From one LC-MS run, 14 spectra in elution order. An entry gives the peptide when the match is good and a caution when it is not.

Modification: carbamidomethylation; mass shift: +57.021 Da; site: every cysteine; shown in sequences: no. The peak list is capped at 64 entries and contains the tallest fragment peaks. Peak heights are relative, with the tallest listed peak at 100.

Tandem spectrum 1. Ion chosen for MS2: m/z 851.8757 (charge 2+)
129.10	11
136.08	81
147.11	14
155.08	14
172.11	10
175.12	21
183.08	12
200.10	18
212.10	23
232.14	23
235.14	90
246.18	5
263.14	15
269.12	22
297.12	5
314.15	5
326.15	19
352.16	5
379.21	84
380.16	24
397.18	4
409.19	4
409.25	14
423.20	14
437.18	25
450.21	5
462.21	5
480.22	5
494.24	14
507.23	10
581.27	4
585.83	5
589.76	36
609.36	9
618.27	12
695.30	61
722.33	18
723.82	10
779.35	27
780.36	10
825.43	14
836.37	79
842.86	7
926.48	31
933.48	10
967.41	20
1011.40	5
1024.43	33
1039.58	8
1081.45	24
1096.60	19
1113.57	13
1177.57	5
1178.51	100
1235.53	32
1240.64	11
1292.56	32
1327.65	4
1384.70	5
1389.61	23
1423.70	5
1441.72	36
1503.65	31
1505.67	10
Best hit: AQGGPGGPGGMGGPMDFGR (prob. 99%)
Elemental formula: C70H107N23O23S2 | Error: +1.0 ppm | Protein match: AAA+ ATPase domain-containing protein (LOC100807408, I1K7F0) | Location: 208-226 | Organism: Glycine max
Fragment matches: 155.08: int. GP, 172.11: a2, 175.12: y1, 183.08: b2-NH3, 200.10: b2, 212.10: int. GGP, 232.14: y2, 269.12: int. GGPG, 297.12: b4-NH3, 314.15: b4, 379.21: y3, 423.20: int. PGGPGG, 450.21: b6-H2O, 494.24: y4, 507.23: b7-H2O, 589.76: y12^2, 618.27: y13^2, 695.30: y15^2, 722.33: y6, 723.82: y16^2, 779.35: y7, 836.37: y8, 842.86: precursor-H2O^2, 967.41: y9, 1024.43: y10, 1081.45: y11, 1178.51: y12, 1235.53: y13, 1292.56: y14, 1389.61: y15, 1503.65: y17
Probably mixed in: YVGGSGSGLTSESLYVK/2 at m/z 852.42, with 147.11: y1, 246.18: y2, 263.14: b2, 409.25: y3, 609.36: y5, 825.43: y7, 926.48: y8, 1240.64: y12, 1384.70: y14, 1441.72: y15

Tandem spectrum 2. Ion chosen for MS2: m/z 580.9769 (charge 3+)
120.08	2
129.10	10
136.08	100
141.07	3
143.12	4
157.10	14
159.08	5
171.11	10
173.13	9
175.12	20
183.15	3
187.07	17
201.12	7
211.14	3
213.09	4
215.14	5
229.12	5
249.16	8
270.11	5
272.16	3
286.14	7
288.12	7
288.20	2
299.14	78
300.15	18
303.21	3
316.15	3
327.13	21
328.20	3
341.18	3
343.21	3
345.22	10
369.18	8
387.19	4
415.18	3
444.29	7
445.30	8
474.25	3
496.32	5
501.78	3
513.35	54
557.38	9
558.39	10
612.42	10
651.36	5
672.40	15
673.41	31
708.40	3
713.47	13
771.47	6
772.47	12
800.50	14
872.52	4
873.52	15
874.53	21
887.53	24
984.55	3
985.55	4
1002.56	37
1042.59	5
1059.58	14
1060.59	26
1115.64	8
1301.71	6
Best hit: YYIGEIDSSTVPLKR (prob. 99%)
Elemental formula: C79H125N19O25 | Error: -0.3 ppm | Protein match: Cytochrome b5 heme-binding domain-containing protein (CB5-A2, I1JYL5) | Location: 81-95 | Organism: Glycine max
Fragment matches: 136.08: immonium Y, 143.12: int. IG-CO, 159.08: int. GE-CO, 171.11: int. IG, 173.13: int. TV-CO, 175.12: y1, 183.15: int. PL-CO, 187.07: int. GE, 201.12: int. TV, 211.14: int. PL, 229.12: int. ID, 299.14: a2, 300.15: int. IGE, 303.21: y2, 316.15: int. IDS, 327.13: b2, 415.18: int. GEID, 496.32: y4-NH3, 501.78: y9^2, 513.35: y4, 612.42: y5, 651.36: y12^2, 713.47: y6, 800.50: y7, 887.53: y8, 984.55: y9-H2O, 1002.56: y9, 1115.64: y10, 1301.71: y12

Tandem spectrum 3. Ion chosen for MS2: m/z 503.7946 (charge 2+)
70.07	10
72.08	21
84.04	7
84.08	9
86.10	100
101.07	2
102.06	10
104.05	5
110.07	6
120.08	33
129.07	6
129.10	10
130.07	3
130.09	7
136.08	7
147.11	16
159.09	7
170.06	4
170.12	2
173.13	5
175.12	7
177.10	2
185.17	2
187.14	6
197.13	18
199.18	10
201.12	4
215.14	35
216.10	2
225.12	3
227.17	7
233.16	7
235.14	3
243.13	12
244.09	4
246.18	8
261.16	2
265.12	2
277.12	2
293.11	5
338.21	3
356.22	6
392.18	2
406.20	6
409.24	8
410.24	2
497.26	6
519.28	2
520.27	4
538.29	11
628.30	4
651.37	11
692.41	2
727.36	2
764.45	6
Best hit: EILLEYVK (prob. 99%)
Elemental formula: C48H79N9O14 | Error: -0.0 ppm
Fragment matches: 72.08: immonium V, 84.04: immonium E-H2O, 84.08: immonium K-NH3, 86.10: immonium L/I, 102.06: a1, 129.10: y1-H2O, 130.09: y1-NH3, 136.08: immonium Y, 147.11: y1, 199.18: int. IL-CO, 215.14: a2, 225.12: b2-H2O, 227.17: int. IL, 243.13: b2, 246.18: y2, 265.12: int. EY-CO, 293.11: int. EY, 338.21: b3-H2O, 356.22: b3, 392.18: int. EYV, 406.20: int. LEY, 409.24: y3, 519.28: int. LLEY, 520.27: y4-H2O, 538.29: y4, 651.37: y5, 764.45: y6

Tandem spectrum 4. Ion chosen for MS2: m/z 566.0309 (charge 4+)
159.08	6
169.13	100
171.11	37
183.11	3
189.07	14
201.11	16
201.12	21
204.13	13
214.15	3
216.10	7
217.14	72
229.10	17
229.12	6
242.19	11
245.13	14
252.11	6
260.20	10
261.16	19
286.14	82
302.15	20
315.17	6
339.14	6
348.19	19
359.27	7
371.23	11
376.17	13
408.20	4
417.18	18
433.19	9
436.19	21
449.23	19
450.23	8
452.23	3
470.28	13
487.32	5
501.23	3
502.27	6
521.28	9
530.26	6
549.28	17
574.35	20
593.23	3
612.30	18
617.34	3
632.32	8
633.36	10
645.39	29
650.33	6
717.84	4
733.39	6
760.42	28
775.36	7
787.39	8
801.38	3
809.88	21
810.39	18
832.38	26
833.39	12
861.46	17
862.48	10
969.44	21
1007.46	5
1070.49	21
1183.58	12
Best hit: IMGLDLPSGGHLTHGYYTSGGK (prob. 99%)
Elemental formula: C100H153N27O31S | Error: -0.1 ppm
Fragment matches: 204.13: y2, 217.14: a2, 245.13: b2, 252.11: int. GGH, 261.16: y3, 286.14: int. GLD, 302.15: b3, 339.14: int. SGGH, 348.19: y4, 417.18: int. MGLD, 436.19: int. PSGGH, 449.23: y5, 502.27: a5, 530.26: b5, 549.28: int. PSGGHL, 612.30: y6, 717.84: y14^2, 775.36: y7, 801.38: y16-NH3^2, 809.88: y16^2, 832.38: y8, 969.44: y9, 1070.49: y10, 1183.58: y11

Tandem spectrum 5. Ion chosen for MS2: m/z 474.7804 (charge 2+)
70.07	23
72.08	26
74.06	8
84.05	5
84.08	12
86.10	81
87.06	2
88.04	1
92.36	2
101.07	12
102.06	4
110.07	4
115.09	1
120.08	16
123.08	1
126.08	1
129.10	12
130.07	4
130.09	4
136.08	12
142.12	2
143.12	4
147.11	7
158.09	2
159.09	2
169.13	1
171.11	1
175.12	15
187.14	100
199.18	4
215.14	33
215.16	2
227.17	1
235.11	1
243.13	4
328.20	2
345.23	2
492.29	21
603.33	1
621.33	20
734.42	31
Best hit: TLLEFGLR (prob. 99%)
Elemental formula: C44H73N11O12 | Error: +2.3 ppm
Fragment matches: 74.06: a1, 84.05: immonium E-H2O, 86.10: immonium L/I, 102.06: immonium E, 120.08: immonium F, 143.12: int. GL-CO, 158.09: y1-NH3, 171.11: int. GL, 175.12: y1, 187.14: a2, 199.18: int. LL-CO, 215.14: b2, 227.17: int. LL, 243.13: int. LE, 328.20: y3-NH3, 345.23: y3, 492.29: y4, 603.33: y5-H2O, 621.33: y5, 734.42: y6

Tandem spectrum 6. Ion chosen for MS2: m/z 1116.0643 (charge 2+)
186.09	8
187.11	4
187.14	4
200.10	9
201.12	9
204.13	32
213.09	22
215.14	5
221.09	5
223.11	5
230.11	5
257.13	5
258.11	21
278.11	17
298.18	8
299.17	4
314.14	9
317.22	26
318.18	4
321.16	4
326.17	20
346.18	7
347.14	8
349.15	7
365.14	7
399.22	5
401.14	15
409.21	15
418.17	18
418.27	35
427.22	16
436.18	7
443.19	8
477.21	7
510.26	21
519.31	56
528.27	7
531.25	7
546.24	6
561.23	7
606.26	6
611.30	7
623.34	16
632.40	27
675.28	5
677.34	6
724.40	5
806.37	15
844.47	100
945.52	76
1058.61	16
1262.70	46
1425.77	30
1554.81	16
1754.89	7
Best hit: LSYGGAQEYFGITPDITTLGK (prob. 99%)
Elemental formula: C102H155N23O33 | Error: -0.8 ppm
Fragment matches: 186.09: int. GGA, 187.11: y2-NH3, 187.14: int. IT-CO, 200.10: int. AQ, 201.12: b2, 204.13: y2, 213.09: int. PD, 215.14: int. IT, 221.09: int. YG, 230.11: int. QE-CO, 257.13: int. GAQ, 258.11: int. QE, 278.11: int. YGG, 317.22: y3, 318.18: int. FGI, 326.17: int. PDI, 346.18: b3-H2O, 349.15: int. YGGA, 365.14: int. SYGG, 418.27: y4, 427.22: int. ITPD, 519.31: y5, 531.25: b6-H2O, 623.34: y12-NH3^2, 632.40: y6, 806.37: b8, 844.47: y8, 945.52: y9, 1058.61: y10, 1262.70: y12, 1425.77: y13, 1554.81: y14

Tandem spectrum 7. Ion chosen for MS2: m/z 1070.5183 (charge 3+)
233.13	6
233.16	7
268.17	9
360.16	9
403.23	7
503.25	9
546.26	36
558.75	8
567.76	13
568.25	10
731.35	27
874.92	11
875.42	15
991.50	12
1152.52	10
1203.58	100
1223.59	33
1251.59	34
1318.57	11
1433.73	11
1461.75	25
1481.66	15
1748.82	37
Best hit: QLRPYM[+15.9949]ESMVPLPGIYDPDFIAANQGDR (prob. 50%); alternatively QLRPYMESM[+15.9949]VPLPGIYDPDFIAANQGDR (prob. 40%)
The site of the modification is ambiguous.
Fragment matches, taking the likeliest candidate: 268.17: int. LPG, 360.16: int. PDF, 403.23: int. FIAA, 546.26: int. PGIYD, 567.76: b9-H2O^2, 568.25: b9-NH3^2, 731.35: y7, 874.92: y16^2, 875.42: y16^2 M+1, 991.50: y9, 1152.52: b9, 1203.58: y11, 1223.59: a10, 1251.59: b10, 1433.73: a12, 1461.75: b12, 1481.66: y13, 1748.82: y16

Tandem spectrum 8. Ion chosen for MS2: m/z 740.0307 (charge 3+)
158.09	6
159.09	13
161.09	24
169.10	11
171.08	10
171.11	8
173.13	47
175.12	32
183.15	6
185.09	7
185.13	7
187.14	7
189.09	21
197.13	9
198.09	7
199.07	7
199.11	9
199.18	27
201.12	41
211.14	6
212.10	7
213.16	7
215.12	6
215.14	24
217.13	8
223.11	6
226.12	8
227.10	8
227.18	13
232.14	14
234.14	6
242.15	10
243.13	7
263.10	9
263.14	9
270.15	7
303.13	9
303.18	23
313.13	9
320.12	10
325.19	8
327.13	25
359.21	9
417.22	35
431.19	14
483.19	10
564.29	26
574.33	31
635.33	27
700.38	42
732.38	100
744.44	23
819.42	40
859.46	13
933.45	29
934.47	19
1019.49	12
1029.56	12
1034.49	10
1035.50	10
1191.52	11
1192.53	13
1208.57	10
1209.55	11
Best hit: TSYGFDILLSSTNSPAFNAGR (prob. 99%)
Elemental formula: C98H148N26O33 | Error: +0.0 ppm | Protein match: Photosystem I P700 chlorophyll a apoprotein A2 (psaB, Q2PMU2) | Location: 470-490 | Organism: Glycine max
Fragment matches: 158.09: y1-NH3, 161.09: a2, 169.10: int. PA, 171.08: b2-H2O, 173.13: int. LS-CO, 175.12: y1, 185.09: int. SP, 189.09: b2, 199.18: int. IL-CO, 201.12: int. LS, 215.12: y2-NH3, 227.18: int. IL, 232.14: y2, 263.10: int. FD, 303.13: int. STN, 303.18: y3, 320.12: int. GFD, 417.22: y4, 483.19: int. YGFD, 564.29: y5, 635.33: y6, 732.38: y7, 819.42: y8, 933.45: y9, 1034.49: y10, 1191.52: y12-NH3, 1192.53: y12-NH3 M+1, 1208.57: y12

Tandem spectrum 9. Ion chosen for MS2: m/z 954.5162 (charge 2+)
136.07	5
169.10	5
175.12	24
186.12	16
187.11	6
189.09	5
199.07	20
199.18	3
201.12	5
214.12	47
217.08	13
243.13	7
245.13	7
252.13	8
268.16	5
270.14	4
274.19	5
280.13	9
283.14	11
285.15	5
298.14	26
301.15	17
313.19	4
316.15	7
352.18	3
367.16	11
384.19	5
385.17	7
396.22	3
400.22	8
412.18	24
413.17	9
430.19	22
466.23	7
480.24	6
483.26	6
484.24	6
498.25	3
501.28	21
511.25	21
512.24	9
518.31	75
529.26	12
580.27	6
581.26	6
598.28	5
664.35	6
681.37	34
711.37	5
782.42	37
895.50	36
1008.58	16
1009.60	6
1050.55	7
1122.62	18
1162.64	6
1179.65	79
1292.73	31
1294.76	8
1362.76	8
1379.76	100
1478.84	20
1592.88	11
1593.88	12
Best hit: ESVNVSLGNLLTYPFVR (prob. 99%)
Elemental formula: C87H138N22O26 | Error: +1.4 ppm | Protein match: Carbonic anhydrase (LOC100500448, I1K1G3) | Location: 275-291 | Organism: Glycine max
Fragment matches: 136.07: immonium Y, 169.10: int. SV-H2O, 175.12: y1, 186.12: int. VN-CO, 187.11: int. SV, 189.09: a2, 199.07: b2-H2O, 201.12: int. SL, 214.12: int. VN, 217.08: b2, 245.13: int. PF, 274.19: y2, 283.14: int. SVN-H2O, 285.15: int. LGN, 298.14: b3-H2O, 301.15: int. SVN, 313.19: int. VNV, 316.15: b3, 412.18: b4-H2O, 413.17: b4-NH3, 430.19: b4, 501.28: y4-NH3, 511.25: b5-H2O, 512.24: b5-NH3, 518.31: y4, 529.26: b5, 598.28: b6-H2O, 681.37: y5, 711.37: b7-H2O, 782.42: y6, 895.50: y7, 1008.58: y8, 1122.62: y9, 1179.65: y10, 1292.73: y11, 1379.76: y12, 1478.84: y13, 1592.88: y14, 1593.88: y14 M+1

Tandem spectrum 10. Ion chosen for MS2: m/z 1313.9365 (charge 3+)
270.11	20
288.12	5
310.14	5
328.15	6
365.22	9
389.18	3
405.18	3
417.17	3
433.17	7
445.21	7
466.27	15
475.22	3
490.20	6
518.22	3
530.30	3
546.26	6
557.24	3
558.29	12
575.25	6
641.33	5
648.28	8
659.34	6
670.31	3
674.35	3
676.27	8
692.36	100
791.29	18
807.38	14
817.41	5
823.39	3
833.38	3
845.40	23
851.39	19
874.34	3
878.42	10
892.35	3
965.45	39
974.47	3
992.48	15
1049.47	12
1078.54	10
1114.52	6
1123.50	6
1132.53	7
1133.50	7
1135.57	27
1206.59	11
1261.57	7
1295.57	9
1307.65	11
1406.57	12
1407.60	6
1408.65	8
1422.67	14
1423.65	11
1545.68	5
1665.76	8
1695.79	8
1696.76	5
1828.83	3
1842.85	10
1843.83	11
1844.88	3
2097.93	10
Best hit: YLGPFSGEPPSYLTGEFPGDYGWDTAGLSADPETFAK (prob. 99%)
Elemental formula: C183H251N39O59 | Error: +0.9 ppm
Fragment matches: 270.11: int. PGD, 288.12: int. TGE, 310.14: int. PET-H2O, 328.15: int. PET, 365.22: y3, 389.18: int. GPFS, 417.17: int. FPGD, 433.17: int. PGDY, 445.21: int. PPSY, 466.27: y4, 475.22: int. PETF, 490.20: int. PGDYG, 518.22: int. PFSGE, 546.26: int. PETFA, 558.29: int. PPSYL, 659.34: int. PPSYLT, 674.35: y6-H2O, 676.27: int. PGDYGW, 692.36: y6, 807.38: y7, 823.39: a8, 833.38: y16^2, 851.39: b8, 878.42: y8, 965.45: y9, 1049.47: y20^2, 1078.54: y10, 1114.52: b11-H2O, 1132.53: b11, 1135.57: y11, 1206.59: y12, 1295.57: b12, 1307.65: y13, 1422.67: y14, 1665.76: y16, 1695.79: b16, 1828.83: y17, 1842.85: b17, 2097.93: y20

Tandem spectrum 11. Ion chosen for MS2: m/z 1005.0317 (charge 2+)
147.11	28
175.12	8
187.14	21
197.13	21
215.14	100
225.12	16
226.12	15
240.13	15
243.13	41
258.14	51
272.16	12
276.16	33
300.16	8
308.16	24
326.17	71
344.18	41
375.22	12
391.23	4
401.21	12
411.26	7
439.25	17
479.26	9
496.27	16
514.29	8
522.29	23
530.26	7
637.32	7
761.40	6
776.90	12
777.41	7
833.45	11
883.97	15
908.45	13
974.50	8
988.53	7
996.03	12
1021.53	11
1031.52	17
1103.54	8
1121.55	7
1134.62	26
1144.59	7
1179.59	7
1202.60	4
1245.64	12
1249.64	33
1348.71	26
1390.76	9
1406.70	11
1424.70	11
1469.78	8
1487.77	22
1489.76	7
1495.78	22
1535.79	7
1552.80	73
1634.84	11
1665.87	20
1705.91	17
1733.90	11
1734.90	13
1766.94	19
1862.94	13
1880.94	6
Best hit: EITLGFVDLLRDDFVEK (prob. 99%)
Elemental formula: C92H145N21O29 | Error: -1.4 ppm | Protein match: Ribulose bisphosphate carboxylase large chain (rbcL, P27066) | Location: 340-356 | Organism: Glycine max
Fragment matches: 147.11: y1, 215.14: a2, 225.12: b2-H2O, 243.13: b2, 258.14: y2-H2O, 272.16: int. TLG, 276.16: y2, 326.17: b3-H2O, 344.18: b3, 375.22: y3, 439.25: b4-H2O, 496.27: b5-H2O, 514.29: b5, 522.29: y4, 637.32: y5, 776.90: y13^2, 833.45: y14^2, 883.97: y15^2, 908.45: y7, 988.53: b9, 996.03: precursor-H2O^2, 1021.53: y8, 1134.62: y9, 1249.64: y10, 1348.71: y11, 1469.78: b13-H2O, 1487.77: b13, 1495.78: y12, 1535.79: y13-NH3, 1552.80: y13, 1634.84: b14, 1665.87: y14, 1705.91: a15, 1733.90: b15, 1734.90: b15 M+1, 1766.94: y15, 1862.94: b16

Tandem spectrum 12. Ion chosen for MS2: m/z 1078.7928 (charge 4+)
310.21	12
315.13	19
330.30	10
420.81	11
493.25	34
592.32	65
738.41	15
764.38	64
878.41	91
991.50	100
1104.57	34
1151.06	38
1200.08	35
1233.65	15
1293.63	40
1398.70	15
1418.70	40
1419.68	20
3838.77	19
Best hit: FSNYEAWLSDPTHIRPSAQVVWPIVGQEILNGDVGGGFR (prob. 60%)
Fragment matches: 310.21: int. PIV, 315.13: int. GQE, 493.25: y5, 592.32: y6, 764.38: y8, 878.41: y9, 991.50: y10, 1104.57: y11, 1200.08: b21^2, 1418.70: y14

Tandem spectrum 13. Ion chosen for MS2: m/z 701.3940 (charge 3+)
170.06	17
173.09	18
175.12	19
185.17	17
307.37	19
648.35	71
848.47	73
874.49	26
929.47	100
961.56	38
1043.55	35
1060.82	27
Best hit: LRDGVTATDLVLTVTQMLR (prob. 90%)
Elemental formula: C90H160N26O29S | Error: +1.7 ppm
Fragment matches: 173.09: int. TA, 175.12: y1, 648.35: y5, 848.47: y7, 929.47: b9, 961.56: y8

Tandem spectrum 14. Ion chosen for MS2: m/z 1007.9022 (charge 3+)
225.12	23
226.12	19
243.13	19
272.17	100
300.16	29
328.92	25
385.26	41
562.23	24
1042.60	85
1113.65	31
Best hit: VQDLLLLDVTPLSTGLETAGGVMTVLIPR (prob. 60%)
Fragment matches: 225.12: int. LE-H2O, 243.13: int. LE, 272.17: y2, 300.16: int. GLE, 385.26: y3, 1042.60: y10, 1113.65: y11

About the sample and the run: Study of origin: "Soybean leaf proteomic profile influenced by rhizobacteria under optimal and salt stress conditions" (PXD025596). This sample is of Glycine max origin. Leaf protein extracted with a plant total protein kit after methanol/acetone washes, tryptic digestion, shotgun LC-MS/MS on Orbitrap, Mascot search against soybean RefSeq. Recorded for this sample: material: leaf; setting: growth chamber, vermiculite; time: 28 days after planting. Proteins were digested with trypsin. Instrument of acquisition: Q Exactive HF.